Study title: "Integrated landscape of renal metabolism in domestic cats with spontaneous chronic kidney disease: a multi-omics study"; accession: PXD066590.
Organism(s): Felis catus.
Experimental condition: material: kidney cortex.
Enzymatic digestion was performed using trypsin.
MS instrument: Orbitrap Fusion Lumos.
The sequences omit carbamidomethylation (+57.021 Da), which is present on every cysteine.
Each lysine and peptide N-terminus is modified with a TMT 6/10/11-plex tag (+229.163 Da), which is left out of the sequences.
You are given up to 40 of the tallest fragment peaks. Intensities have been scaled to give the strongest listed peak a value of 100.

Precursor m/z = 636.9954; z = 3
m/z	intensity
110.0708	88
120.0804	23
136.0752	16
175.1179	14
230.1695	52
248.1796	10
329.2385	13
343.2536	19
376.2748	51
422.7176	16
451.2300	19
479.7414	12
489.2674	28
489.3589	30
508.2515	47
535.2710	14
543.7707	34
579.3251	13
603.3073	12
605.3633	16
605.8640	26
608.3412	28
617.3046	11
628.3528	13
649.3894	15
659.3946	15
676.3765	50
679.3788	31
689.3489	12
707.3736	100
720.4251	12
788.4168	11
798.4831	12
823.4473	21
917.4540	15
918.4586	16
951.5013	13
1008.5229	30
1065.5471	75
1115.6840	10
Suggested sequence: VCFAHGGGAFPFTVGR (confidence 0.99)
Modified residues: only the fixed ones; Calculated mass: 1907.9668 Da; Precursor mass error: -1.3 ppm; Source protein: 2-amino-3-carboxymuconate-6-semialdehyde decarboxylase (ACMSD, A0ABI7Y5Y0); Protein positions: 220-235; Organism: Felis catus; Precursor neutral mass: 1907.964 Da; Stretches of unproven order: F3-A4, F12-G15
Labelled peaks: H immonium = 110.0708, F immonium = 120.0804, y1 = 175.1179, cleaved tag = 230.1695, b1 = 329.2385, b5++ = 422.7176, b6++ = 451.2300, b7++ = 479.7414, b2 = 489.2674, b8++ = 508.2515, b9++ = 543.7707, y5 = 579.3251, a3 = 608.3412, b10++ = 617.3046, y6 = 676.3765, a4 = 679.3788, b4 = 707.3736, y7 = 823.4473, y9 = 951.5013, y10 = 1008.5229, y11 = 1065.5471